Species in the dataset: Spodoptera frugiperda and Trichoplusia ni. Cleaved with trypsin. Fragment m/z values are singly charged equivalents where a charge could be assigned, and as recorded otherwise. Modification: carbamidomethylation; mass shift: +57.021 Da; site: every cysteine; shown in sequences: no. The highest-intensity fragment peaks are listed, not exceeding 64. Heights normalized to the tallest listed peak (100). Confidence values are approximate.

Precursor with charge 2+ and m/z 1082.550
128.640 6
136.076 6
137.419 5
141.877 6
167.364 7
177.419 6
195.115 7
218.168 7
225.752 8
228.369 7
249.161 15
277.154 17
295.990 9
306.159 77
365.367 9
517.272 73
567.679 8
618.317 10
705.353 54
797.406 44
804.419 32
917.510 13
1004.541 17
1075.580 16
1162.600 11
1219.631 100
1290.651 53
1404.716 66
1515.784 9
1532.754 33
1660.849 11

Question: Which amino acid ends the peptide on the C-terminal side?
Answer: Arginine, written R.

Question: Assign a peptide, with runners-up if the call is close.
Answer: YLLNQQNAGSASLVSTPSASR
Est. probability: 0.99

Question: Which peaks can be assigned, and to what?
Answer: 1219.63 = y13; 517.27 = y5; 1404.72 = y15; 705.35 = y7; 1290.65 = y14; 1532.75 = y16; 804.42 = y8; 1004.54 = y10; 277.15 = b2; 1075.58 = y11; 249.16 = a2; 917.51 = y9; 1162.60 = y12; 1660.85 = y17; 618.32 = y6; 136.08 = immonium Y

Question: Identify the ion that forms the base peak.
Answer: At m/z 1219.631: y13, corresponding to the last 13 residues (GSASLVSTPSASR), charge 1+.

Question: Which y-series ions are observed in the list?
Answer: y5, y6, y7, y8, y9, y10, y11, y12, y13, y14, y15, y16 and y17.

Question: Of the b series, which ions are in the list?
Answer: b2.